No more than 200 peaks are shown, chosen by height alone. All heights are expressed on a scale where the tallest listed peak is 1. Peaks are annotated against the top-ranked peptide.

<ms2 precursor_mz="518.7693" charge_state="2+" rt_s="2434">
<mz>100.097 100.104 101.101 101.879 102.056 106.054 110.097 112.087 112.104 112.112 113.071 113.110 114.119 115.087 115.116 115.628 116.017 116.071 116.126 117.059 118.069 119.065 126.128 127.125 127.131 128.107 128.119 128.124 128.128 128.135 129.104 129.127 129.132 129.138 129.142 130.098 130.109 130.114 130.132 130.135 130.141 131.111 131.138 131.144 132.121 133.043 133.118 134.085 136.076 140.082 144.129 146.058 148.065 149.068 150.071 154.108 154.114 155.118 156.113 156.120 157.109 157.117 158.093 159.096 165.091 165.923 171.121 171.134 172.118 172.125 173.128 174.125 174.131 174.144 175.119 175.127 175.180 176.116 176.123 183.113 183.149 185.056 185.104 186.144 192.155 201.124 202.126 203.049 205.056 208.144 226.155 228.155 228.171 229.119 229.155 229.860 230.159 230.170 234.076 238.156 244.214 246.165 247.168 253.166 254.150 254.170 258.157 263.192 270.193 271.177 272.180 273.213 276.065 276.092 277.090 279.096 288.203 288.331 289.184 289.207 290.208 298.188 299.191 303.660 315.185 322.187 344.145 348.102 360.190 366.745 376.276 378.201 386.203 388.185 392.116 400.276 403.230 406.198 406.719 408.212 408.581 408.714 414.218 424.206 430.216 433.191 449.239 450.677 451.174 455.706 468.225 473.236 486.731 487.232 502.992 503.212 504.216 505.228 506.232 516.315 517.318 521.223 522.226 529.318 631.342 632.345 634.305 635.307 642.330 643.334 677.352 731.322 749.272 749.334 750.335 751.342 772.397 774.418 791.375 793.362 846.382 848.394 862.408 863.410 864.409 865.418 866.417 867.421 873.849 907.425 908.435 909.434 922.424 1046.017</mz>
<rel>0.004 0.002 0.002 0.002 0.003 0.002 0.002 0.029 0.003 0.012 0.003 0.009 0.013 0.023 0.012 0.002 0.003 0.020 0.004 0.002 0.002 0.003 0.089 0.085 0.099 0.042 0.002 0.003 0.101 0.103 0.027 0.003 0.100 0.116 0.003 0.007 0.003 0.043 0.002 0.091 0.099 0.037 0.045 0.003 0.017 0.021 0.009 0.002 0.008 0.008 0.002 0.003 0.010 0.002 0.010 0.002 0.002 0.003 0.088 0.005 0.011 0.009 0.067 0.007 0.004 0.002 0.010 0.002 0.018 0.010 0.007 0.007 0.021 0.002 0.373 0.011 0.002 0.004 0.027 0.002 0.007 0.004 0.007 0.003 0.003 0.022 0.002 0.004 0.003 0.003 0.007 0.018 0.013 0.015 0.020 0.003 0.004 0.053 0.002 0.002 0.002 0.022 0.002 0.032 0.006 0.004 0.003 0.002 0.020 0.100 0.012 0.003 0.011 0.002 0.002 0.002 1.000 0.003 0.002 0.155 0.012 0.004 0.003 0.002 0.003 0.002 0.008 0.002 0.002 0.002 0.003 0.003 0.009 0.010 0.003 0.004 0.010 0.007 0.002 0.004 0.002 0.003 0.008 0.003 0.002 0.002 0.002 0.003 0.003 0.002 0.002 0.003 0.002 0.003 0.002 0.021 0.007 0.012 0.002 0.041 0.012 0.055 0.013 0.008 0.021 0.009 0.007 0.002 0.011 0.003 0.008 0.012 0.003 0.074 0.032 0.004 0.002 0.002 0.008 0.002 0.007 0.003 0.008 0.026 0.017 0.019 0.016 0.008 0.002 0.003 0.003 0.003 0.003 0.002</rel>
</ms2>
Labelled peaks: 288.20 y(2), 175.12 y(1), 289.21 y(2) isotope, 129.14 reporter ion, 128.14 reporter ion, 128.13 reporter ion, 129.13 reporter ion, 271.18 y(2)-17, 127.13 reporter ion, 130.14 reporter ion, 130.14 reporter ion, 126.13 reporter ion, 127.13 reporter ion, 749.33 b(5), 158.09 y(1)-17, 230.17 whole tag, 131.14 reporter ion, 750.34 b(5) isotope, 112.09 imm R-17, 201.12 int DI-28, 270.19 y(2)-18, 229.12 int DI, 731.32 b(5)-18, 290.21 y(2) 2nd isotope, 272.18 y(2)-17 isotope, 157.11 y(1)-18, 403.23 y(3), 386.20 y(3)-17, 862.41 b(6), 159.10 y(1)-17 isotope, 634.31 b(4), 751.34 b(5) 2nd isotope, 129.13 reporter ion, 128.12 reporter ion, 131.14 reporter ion, 129.14 reporter ion, 130.13 reporter ion, 635.31 b(4) isotope, 202.13 int DI-28 isotope
Candidate sequences:
- [+229.1629]-DAM[+15.9949]ADIR (prob. 90%)
Modifications: a TMT 6/10/11-plex tag on the N-terminus and oxidation on M3
Mass error: +1.8 ppm
Share of listed intensity explained: 70%

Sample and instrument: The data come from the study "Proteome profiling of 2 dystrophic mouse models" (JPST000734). Biological source: Mus musculus. The enzyme used for digestion was trypsin. MS2 spectra: HCD, acquired on Q Exactive.